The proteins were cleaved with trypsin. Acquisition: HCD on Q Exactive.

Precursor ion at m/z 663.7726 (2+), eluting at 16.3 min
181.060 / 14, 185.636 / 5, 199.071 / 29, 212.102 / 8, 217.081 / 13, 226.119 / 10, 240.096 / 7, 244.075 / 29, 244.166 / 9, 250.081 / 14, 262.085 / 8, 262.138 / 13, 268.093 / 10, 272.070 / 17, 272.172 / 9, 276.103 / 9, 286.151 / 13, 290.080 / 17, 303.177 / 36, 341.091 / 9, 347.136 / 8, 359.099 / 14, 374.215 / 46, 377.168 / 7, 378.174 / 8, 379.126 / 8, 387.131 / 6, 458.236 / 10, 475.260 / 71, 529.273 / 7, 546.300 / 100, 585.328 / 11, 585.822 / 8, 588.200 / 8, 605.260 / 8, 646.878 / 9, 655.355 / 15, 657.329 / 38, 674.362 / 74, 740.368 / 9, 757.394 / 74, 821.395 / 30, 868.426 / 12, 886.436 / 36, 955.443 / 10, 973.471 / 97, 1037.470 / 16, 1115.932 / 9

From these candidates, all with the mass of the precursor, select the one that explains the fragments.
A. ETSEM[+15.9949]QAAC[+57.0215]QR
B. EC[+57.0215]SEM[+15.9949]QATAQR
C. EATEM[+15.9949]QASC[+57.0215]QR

B
Series b and y, matched ions: 1 for A, 8 for B and 1 for C.

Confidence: high
Ions assigned: 199.07 is SE-18 internal, 217.08 is SE internal, 262.09 is a2, 272.07 is b2-18, 276.10 is M[+15.9949]Q internal, 286.15 is y2-17, 290.08 is b2, 303.18 is y2, 347.14 is M[+15.9949]QA internal, 359.10 is b3-18, 374.22 is y3, 458.24 is y4-17, 475.26 is y4, 529.27 is y5-17, 546.30 is y5, 657.33 is y6-17, 674.36 is y6, 757.39 is y7-64, 821.40 is y7, 886.44 is y8-64, 973.47 is y9-64, 1037.47 is y9